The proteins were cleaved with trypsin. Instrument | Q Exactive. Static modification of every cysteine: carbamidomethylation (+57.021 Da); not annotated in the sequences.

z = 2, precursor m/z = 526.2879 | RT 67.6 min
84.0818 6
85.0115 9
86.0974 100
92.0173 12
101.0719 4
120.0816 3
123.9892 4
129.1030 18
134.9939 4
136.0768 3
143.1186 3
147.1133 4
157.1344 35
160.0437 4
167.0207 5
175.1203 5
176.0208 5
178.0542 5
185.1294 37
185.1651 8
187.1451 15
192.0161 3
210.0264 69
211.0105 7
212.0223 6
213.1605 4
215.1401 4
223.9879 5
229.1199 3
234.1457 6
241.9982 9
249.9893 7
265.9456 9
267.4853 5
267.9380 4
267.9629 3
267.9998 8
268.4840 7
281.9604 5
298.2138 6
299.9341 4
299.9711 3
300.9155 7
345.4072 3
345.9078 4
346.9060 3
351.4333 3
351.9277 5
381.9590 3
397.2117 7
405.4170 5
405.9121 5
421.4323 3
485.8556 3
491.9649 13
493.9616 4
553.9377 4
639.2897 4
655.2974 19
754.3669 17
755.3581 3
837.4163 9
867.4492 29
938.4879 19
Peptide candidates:
- IALVEEYSK (99%)
Mods: none
Molecular formula: C48H78N10O16
Calculated monoisotopic mass: 1050.5597 Da
Precursor error: +1.4 ppm
Matched intensity: 50%
Measured neutral mass: 1050.561 Da
Assignments:
mz,ion
84.0818,imm(K-NH3)
86.0974,imm(L/I)
129.1030,y1-H2O+
136.0768,imm(Y)
147.1133,y1+
157.1344,a2+
185.1294,b2+
185.1651,int LV-CO
213.1605,int LV
229.1199,int VE
234.1457,y2+
298.2138,b3+
397.2117,y3+
655.2974,y5+
754.3669,y6+
867.4492,y7+
938.4879,y8+